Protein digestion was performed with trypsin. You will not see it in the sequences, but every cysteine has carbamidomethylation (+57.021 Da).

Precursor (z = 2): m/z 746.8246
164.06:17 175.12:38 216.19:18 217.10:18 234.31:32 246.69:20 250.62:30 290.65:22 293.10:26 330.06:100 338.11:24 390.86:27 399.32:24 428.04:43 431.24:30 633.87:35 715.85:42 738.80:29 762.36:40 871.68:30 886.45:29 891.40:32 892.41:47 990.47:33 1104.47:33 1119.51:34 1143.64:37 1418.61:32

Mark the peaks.
175.12 -> y1, 217.10 -> a2, 431.24 -> y3, 762.36 -> y6, 891.40 -> y7, 990.47 -> y8, 1119.51 -> y9

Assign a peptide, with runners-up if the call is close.
1. M[Oxidation]PEEVEAMEQQR | 0.99

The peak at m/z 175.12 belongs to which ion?
The signal at m/z 175.12 corresponds to y1, namely the last residue (R), charge 1+.

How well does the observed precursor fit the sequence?
The theoretical value, m/z 746.8240, yields a relative error of +0.8 ppm.